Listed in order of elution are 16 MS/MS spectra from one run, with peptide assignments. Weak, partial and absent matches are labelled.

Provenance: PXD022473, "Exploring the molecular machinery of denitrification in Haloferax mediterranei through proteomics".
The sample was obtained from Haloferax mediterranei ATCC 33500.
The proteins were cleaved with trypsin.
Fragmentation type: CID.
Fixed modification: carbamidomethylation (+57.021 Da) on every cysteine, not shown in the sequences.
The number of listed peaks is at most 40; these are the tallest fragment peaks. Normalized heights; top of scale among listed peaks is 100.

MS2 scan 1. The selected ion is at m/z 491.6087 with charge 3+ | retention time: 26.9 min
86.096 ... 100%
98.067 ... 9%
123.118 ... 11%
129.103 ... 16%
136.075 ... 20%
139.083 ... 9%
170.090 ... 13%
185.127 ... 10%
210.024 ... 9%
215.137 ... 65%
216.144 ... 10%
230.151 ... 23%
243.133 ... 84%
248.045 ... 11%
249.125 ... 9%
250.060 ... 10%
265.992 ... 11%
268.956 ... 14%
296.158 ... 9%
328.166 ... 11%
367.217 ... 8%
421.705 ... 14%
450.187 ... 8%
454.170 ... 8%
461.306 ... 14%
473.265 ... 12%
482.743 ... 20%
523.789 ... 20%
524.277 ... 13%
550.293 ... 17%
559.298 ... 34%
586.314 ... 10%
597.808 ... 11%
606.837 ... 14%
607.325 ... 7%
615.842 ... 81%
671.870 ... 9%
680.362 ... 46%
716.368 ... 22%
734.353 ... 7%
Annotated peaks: 716.368 -> y6, 473.265 -> y8^2, 523.789 -> y9^2, 559.298 -> y10^2, 615.842 -> y11^2, 680.362 -> y12^2, 243.133 -> b2, 550.293 -> y10-18^2, 606.837 -> y11-18^2, 607.325 -> y11-17^2, 215.137 -> a2, 185.127 -> int. IA, 230.151 -> int. TK, 86.096 -> imm. L/I
Proposed peptide: IEIATTKPTNTQR
Confidence: firm, 99%
Lower-ranked matches: none found
Share of listed intensity explained: 65%
Organism: Haloferax mediterranei

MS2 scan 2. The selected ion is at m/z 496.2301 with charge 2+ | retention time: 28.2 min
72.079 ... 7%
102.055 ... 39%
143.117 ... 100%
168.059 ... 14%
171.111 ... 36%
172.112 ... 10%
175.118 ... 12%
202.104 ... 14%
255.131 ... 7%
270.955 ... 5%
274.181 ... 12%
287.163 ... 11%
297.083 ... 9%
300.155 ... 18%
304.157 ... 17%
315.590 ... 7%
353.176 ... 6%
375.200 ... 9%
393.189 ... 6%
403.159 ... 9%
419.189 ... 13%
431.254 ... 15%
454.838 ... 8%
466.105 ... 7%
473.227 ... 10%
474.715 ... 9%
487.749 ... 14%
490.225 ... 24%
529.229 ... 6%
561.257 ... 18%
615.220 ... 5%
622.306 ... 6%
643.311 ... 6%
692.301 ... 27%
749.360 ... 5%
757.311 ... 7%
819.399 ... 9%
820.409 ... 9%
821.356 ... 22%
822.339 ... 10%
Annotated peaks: 175.118 -> y1, 304.157 -> y2, 419.189 -> y3, 490.225 -> y4, 561.257 -> y5, 692.301 -> y6, 821.356 -> y7, 171.111 -> b2, 300.155 -> b3, 143.117 -> a2, 102.055 -> imm. E
Proposed peptide: GLEMAADER
Confidence: firm, 99%
Lower-ranked matches: none found
Share of listed intensity explained: 56%
Organism: Haloferax mediterranei

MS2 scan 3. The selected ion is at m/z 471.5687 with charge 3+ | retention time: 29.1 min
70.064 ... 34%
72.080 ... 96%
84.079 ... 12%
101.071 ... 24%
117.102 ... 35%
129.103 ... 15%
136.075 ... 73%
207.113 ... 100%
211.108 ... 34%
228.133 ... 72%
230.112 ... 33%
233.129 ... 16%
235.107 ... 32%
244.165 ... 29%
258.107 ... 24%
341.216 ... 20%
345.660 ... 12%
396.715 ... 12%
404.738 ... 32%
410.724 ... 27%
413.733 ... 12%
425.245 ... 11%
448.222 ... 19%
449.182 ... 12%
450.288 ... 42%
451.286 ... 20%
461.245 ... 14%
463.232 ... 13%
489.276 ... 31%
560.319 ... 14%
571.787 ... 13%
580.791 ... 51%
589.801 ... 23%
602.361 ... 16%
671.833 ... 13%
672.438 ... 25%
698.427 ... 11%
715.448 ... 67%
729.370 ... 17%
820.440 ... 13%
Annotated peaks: 244.165 -> y2, 560.319 -> y5, 820.440 -> y7, 410.724 -> y7^2, 461.245 -> y8^2, 589.801 -> y10^2, 235.107 -> b2, 129.103 -> y1-18, 580.791 -> y10-18^2, 207.113 -> a2, 449.182 -> int. PYGM, 70.064 -> imm. P, 84.079 -> imm. K-17, 101.071 -> imm. Q, 136.075 -> imm. Y
Proposed peptide: AYEQTPYGMKPK
Confidence: good, 90%
Lower-ranked matches: none found
Share of listed intensity explained: 40%
Organism: Haloferax mediterranei

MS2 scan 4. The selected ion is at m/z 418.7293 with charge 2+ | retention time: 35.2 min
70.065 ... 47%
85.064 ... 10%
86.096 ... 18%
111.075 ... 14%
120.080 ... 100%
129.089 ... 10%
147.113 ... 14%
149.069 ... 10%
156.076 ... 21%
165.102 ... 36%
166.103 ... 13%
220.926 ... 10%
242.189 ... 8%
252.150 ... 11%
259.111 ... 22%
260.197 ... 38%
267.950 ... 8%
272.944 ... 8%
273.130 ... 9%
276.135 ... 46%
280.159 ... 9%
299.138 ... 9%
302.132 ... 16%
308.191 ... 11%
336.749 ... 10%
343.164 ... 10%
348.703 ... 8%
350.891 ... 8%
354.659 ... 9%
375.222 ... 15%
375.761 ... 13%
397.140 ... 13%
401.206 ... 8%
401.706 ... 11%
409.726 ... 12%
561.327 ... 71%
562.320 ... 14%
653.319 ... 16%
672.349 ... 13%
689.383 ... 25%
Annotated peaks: 147.113 -> y1, 260.197 -> y2, 375.222 -> y3, 561.327 -> y5, 689.383 -> y6, 276.135 -> b2, 242.189 -> y2-18, 259.111 -> b2-17, 409.726 -> precursor-18^2, 302.132 -> int. SVD, 86.096 -> imm. L/I, 120.080 -> imm. F
Proposed peptide: FQSVDIK
Confidence: firm, 99%
Lower-ranked matches: none found
Share of listed intensity explained: 51%
Organism: Haloferax mediterranei

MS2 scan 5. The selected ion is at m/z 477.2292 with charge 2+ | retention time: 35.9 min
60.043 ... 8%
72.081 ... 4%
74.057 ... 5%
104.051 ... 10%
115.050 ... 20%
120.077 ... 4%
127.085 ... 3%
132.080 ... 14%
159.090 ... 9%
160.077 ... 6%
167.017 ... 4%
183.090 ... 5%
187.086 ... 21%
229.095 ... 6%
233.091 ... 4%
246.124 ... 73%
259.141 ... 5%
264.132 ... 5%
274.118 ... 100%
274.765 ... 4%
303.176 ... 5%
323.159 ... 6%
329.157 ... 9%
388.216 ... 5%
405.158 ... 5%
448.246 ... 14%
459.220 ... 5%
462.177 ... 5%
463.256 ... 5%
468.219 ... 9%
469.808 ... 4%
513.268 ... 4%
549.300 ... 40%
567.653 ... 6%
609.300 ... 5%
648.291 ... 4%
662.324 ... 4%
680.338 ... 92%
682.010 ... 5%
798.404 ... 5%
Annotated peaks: 448.246 -> y4, 549.300 -> y5, 680.338 -> y6, 274.118 -> b2, 405.158 -> b3, 259.141 -> y2-17, 662.324 -> y6-18, 246.124 -> a2, 468.219 -> precursor-18^2, 60.043 -> imm. S, 104.051 -> imm. M, 159.090 -> imm. W
Proposed peptide: SWMTTATR
Confidence: good, 90%
Lower-ranked matches: none found
Share of listed intensity explained: 67%
Organism: Haloferax mediterranei

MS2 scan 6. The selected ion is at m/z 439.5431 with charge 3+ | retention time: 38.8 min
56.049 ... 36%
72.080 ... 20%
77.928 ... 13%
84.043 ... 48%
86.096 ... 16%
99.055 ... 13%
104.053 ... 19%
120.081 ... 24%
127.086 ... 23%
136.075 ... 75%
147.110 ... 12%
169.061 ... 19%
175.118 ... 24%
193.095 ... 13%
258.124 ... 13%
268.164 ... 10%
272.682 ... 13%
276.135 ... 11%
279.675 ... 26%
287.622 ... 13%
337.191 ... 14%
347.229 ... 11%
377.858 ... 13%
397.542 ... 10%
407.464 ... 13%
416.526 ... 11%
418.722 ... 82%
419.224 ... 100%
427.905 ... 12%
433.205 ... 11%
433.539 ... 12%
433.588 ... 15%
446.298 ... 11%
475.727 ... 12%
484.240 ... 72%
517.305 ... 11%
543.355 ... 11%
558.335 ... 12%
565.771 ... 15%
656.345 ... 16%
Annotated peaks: 175.118 -> y1, 279.675 -> y4^2, 337.191 -> y5^2, 418.722 -> y6^2, 484.240 -> y7^2, 565.771 -> y8^2, 656.345 -> y5-17, 475.727 -> y7-17^2, 169.061 -> b2-18, 433.539 -> precursor-18^3, 84.043 -> imm. E-18, 86.096 -> imm. L/I, 104.053 -> imm. M, 136.075 -> imm. Y
Proposed peptide: EGYMYDLNRR
Confidence: good, 90%
Lower-ranked matches: none found
Share of listed intensity explained: 50%
Organism: Haloferax mediterranei

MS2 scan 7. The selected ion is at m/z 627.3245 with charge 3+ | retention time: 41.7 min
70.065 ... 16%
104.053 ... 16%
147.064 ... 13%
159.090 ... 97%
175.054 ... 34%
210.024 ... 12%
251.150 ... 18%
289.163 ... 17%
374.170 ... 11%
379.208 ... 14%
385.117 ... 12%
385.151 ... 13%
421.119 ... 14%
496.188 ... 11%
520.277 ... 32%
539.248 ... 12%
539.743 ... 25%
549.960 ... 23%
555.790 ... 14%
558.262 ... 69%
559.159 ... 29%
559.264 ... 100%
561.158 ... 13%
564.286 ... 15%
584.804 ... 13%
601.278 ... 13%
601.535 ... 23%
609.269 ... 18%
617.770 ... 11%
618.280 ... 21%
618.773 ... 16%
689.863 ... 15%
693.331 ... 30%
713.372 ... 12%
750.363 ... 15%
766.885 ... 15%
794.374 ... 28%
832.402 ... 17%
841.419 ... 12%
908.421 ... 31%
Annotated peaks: 520.277 -> y9^2, 555.790 -> y10^2, 766.885 -> y14^2, 713.372 -> b6, 841.419 -> b8, 70.065 -> imm. P
Proposed peptide: AYLHEVGAPPAPHLHDR
Confidence: good, 90%
Lower-ranked matches: none found
Share of listed intensity explained: 11%
Probably co-isolated: ASWNTENAGFR, charge 2, m/z 626.79; its peaks: 379.208 -> y3, 564.286 -> y5, 693.331 -> y6, 794.374 -> y7, 908.421 -> y8

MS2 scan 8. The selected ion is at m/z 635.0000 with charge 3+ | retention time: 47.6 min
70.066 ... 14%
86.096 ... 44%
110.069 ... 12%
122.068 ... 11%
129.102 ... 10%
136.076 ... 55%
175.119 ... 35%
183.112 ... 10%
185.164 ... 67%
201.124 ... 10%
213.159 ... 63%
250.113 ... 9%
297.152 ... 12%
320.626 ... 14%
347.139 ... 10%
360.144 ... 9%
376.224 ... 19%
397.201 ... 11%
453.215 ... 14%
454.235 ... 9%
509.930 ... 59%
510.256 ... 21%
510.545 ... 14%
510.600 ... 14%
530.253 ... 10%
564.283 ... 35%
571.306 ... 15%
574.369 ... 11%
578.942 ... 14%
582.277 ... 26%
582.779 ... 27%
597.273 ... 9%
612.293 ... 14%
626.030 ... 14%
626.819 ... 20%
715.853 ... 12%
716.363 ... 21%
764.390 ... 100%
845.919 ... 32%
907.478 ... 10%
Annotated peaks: 175.119 -> y1, 907.478 -> y8, 454.235 -> y8^2, 715.853 -> y13^2, 764.390 -> y14^2, 509.930 -> y14^3, 845.919 -> y15^2, 564.283 -> y15^3, 213.159 -> b2, 376.224 -> b3, 397.201 -> y7-17^2, 185.164 -> a2, 70.066 -> imm. P, 86.096 -> imm. L/I, 110.069 -> imm. H, 136.076 -> imm. Y
Proposed peptide: VLYPGLESHPQHDLAAR
Confidence: good, 90%
Lower-ranked matches: none found
Share of listed intensity explained: 63%
Organism: Haloferax mediterranei

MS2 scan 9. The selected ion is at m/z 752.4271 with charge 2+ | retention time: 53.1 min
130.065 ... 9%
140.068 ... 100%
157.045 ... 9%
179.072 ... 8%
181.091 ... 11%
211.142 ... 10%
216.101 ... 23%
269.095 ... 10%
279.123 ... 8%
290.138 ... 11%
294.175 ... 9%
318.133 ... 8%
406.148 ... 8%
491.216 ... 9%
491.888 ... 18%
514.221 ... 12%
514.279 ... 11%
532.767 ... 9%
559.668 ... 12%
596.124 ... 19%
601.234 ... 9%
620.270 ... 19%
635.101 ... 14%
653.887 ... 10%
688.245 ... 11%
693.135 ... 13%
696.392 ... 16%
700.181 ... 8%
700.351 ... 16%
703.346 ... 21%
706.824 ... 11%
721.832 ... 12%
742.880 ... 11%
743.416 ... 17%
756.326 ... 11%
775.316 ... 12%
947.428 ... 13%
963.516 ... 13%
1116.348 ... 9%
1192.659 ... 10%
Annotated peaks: 963.516 -> y9, 1192.659 -> y11, 211.142 -> b2, 294.175 -> b3-18, 743.416 -> precursor-18^2
Proposed peptide: LPTTKPFISSGISR
Confidence: tentative, 60%
Lower-ranked matches: none found

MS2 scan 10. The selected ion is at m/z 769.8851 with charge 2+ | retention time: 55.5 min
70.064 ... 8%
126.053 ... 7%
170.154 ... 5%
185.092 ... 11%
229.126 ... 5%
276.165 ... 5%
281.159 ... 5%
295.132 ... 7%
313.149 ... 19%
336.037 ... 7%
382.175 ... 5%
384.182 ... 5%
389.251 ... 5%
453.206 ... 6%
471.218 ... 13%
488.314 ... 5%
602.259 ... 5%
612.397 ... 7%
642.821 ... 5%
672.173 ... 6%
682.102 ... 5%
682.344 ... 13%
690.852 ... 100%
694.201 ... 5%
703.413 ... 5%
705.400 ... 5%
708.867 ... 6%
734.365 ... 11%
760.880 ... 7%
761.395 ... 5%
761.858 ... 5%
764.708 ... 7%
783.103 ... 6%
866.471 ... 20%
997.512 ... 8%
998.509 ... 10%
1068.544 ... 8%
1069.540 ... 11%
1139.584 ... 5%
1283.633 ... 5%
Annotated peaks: 276.165 -> y2, 389.251 -> y3, 488.314 -> y4, 703.413 -> y6, 866.471 -> y7, 997.512 -> y8, 1068.544 -> y9, 1139.584 -> y10, 1283.633 -> y12, 690.852 -> y13^2, 734.365 -> y14^2, 471.218 -> b6, 682.344 -> y13-17^2, 382.175 -> b5-18, 453.206 -> b6-18, 760.880 -> precursor-18^2, 185.092 -> int. SP, 313.149 -> int. PSGA, 70.064 -> imm. P, 1069.540 -> y9 13C
Proposed peptide: ASPSGAAMYNTVLTR
Confidence: firm, 99%
Lower-ranked matches: none found
Share of listed intensity explained: 70%
Organism: Haloferax mediterranei

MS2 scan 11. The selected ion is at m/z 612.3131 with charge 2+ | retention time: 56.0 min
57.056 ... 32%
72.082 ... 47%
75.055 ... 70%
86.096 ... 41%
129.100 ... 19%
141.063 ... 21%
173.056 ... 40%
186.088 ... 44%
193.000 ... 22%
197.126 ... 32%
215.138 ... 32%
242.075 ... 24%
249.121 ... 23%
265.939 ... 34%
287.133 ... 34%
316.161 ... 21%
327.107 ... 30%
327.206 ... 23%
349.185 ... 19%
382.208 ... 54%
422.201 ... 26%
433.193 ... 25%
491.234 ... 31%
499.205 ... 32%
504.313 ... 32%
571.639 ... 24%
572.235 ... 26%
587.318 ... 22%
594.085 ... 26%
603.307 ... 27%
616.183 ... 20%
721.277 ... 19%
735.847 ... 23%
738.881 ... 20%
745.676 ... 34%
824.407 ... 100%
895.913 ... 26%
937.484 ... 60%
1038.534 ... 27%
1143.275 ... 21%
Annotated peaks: 824.407 -> y8, 937.484 -> y9, 1038.534 -> y10, 186.088 -> b2, 287.133 -> b3, 316.161 -> y3-17, 382.208 -> b4-18, 603.307 -> precursor-18^2, 72.082 -> imm. V, 86.096 -> imm. L/I
Proposed peptide: GQTIGGVMFTGR
Confidence: good, 90%
Lower-ranked matches: none found
Share of listed intensity explained: 35%
Organism: Haloferax mediterranei

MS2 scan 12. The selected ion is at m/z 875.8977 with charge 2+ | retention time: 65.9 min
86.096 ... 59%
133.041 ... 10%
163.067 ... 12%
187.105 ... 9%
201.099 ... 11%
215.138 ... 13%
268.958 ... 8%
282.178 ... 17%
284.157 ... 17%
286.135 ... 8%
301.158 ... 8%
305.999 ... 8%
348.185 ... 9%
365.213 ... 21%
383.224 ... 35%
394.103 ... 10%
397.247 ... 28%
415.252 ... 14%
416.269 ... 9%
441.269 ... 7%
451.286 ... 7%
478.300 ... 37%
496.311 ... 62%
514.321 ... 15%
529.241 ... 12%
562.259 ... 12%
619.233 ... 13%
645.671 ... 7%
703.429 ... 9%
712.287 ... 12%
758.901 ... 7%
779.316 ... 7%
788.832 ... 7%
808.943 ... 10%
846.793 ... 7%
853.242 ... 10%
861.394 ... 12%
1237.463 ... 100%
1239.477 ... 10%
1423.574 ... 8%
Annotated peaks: 779.316 -> y7, 1237.463 -> y11, 619.233 -> y11^2, 1423.574 -> y13, 712.287 -> y13^2, 215.138 -> b2, 415.252 -> b4, 514.321 -> b5, 187.105 -> y2-17, 397.247 -> b4-18, 496.311 -> b5-18, 86.096 -> imm. L/I, 133.041 -> imm. C(cam)
Proposed peptide: ITLSVPDMDCPSCAGK
Confidence: good, 90%
Lower-ranked matches: none found
Share of listed intensity explained: 52%
Organism: Haloferax mediterranei

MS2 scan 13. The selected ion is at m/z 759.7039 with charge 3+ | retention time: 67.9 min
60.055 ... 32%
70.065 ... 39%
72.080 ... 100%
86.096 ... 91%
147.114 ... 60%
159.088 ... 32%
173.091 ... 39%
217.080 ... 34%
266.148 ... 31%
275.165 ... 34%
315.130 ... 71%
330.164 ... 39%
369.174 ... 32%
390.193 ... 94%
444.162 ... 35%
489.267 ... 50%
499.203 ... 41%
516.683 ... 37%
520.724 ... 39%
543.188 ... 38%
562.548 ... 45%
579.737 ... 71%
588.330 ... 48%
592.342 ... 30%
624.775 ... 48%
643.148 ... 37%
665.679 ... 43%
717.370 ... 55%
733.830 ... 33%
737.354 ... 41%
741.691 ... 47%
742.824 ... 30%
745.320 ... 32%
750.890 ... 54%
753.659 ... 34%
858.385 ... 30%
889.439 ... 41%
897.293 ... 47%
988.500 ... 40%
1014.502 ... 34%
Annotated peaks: 147.114 -> y1, 390.193 -> y3, 489.267 -> y4, 588.330 -> y5, 717.370 -> y6, 745.320 -> b7, 330.164 -> int. TVE, 72.080 -> imm. V, 86.096 -> imm. L/I
Proposed peptide: AMGENELVGVSDASTVEVVDQK
Confidence: good, 90%
Lower-ranked matches: none found
Share of listed intensity explained: 31%

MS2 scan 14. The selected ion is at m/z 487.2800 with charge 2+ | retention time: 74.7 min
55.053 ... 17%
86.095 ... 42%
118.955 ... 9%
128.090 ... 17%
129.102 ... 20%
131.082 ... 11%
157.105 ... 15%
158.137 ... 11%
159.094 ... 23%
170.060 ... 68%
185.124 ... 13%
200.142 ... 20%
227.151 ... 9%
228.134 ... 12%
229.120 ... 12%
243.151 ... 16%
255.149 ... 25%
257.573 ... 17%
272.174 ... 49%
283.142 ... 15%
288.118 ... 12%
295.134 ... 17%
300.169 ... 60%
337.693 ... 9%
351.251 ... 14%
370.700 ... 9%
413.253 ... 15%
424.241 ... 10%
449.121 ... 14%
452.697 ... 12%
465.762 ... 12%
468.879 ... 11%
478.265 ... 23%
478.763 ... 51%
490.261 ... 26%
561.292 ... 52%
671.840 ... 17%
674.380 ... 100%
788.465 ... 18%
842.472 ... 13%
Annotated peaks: 490.261 -> y4, 561.292 -> y5, 674.380 -> y6, 337.693 -> y6^2, 300.169 -> b2, 413.253 -> b3, 272.174 -> a2, 478.265 -> precursor-18^2, 478.763 -> precursor-17^2, 86.095 -> imm. L/I, 159.094 -> imm. W
Proposed peptide: WLLASLDR
Confidence: good, 90%
Lower-ranked matches: none found
Share of listed intensity explained: 49%
Organism: Haloferax mediterranei

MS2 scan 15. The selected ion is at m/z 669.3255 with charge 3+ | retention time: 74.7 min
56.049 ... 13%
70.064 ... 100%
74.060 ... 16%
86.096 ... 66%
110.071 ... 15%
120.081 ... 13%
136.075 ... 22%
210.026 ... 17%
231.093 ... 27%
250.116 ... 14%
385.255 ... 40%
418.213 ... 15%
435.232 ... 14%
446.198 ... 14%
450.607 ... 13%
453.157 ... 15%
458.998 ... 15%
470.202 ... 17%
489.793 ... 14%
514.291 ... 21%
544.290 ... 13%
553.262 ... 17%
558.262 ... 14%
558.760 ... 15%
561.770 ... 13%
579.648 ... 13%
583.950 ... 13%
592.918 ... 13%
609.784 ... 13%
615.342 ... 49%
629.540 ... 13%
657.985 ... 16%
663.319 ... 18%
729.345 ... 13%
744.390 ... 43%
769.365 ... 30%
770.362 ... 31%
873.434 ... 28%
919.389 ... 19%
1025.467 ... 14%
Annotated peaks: 385.255 -> y3, 514.291 -> y4, 615.342 -> y5, 744.390 -> y6, 873.434 -> y7, 544.290 -> y9^2, 919.389 -> b8, 729.345 -> b6-18, 558.262 -> b10-18^2, 663.319 -> precursor-18^3, 70.064 -> imm. P, 74.060 -> imm. T, 86.096 -> imm. L/I, 110.071 -> imm. H, 120.081 -> imm. F, 136.075 -> imm. Y, 558.760 -> b10-18^2 13C
Proposed peptide: GFEHLYDGLTEETEPLR
Confidence: good, 90%
Lower-ranked matches: none found
Share of listed intensity explained: 57%
Organism: Haloferax mediterranei

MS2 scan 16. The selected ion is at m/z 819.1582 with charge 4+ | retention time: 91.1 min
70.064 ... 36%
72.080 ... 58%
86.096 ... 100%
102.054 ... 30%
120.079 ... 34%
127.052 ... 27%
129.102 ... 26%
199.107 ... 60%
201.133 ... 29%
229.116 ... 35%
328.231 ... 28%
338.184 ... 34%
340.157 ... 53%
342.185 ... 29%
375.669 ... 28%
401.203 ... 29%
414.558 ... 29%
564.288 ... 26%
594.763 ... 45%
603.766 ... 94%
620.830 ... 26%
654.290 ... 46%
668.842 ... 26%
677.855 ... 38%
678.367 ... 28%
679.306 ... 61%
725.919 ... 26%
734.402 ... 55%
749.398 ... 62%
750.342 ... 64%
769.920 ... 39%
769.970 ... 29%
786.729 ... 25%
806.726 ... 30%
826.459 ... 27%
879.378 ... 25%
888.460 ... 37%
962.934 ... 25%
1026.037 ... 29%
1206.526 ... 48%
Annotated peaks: 338.184 -> y2, 679.306 -> y5, 340.157 -> y5^2, 750.342 -> y6, 375.669 -> y6^2, 879.378 -> y7, 1206.526 -> y10, 603.766 -> y10^2, 654.290 -> y11^2, 888.460 -> b9, 620.830 -> b13^2, 677.855 -> b14^2, 734.402 -> b15^2, 769.920 -> b16^2, 826.459 -> b17^2, 594.763 -> y10-18^2, 668.842 -> b14-18^2, 1026.037 -> b21-17^2, 199.107 -> int. TP, 229.116 -> int. DI, 401.203 -> int. ALSE, 70.064 -> imm. P, 72.080 -> imm. V, 86.096 -> imm. L/I, 102.054 -> imm. E
Proposed peptide: LSAGPHPDIPVGVNLALSEVTPTEEAPEDYR
Confidence: good, 90%
Lower-ranked matches: none found
Share of listed intensity explained: 71%
Organism: Haloferax mediterranei